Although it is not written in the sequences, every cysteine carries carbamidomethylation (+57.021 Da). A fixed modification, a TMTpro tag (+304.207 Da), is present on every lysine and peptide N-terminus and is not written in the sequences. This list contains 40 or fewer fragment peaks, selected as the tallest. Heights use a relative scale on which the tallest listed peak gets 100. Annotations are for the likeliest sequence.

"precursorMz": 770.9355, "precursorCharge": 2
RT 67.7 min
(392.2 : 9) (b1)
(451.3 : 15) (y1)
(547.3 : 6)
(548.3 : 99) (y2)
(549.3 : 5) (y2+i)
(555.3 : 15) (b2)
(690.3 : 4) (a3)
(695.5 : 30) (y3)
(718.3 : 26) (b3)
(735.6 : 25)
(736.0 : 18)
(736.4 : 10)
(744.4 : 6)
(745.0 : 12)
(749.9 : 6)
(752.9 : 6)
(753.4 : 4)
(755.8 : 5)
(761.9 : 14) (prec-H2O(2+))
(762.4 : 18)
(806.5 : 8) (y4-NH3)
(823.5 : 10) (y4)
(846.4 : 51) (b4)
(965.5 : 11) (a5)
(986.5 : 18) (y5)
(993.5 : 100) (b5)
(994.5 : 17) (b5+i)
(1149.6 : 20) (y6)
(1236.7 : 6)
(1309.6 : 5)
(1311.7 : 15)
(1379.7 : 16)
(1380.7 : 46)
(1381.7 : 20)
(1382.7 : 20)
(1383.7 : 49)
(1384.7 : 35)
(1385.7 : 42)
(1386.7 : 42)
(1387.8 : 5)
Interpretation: SYYQFPK, probability 0.99
PTMs: only the fixed ones; Calculated monoisotopic mass: 1539.8583 Da; Explained intensity: 52%; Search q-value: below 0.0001; Protein: UPF0182 protein KY5_5326 (KY5_5326, A0A291QFT9); Precursor neutral mass: 1539.856 Da

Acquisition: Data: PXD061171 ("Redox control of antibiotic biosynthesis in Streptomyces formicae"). The sample is from Streptomyces formicae. Sample conditions: material: whole-cell biomass; medium: SFM agar; time: 5 days growth. Proteins were subjected to digestion with trypsin. The fragmentation method was CID, and the measurements were made on Orbitrap Eclipse. The fragment scans are low resolution (about ±0.5 m/z).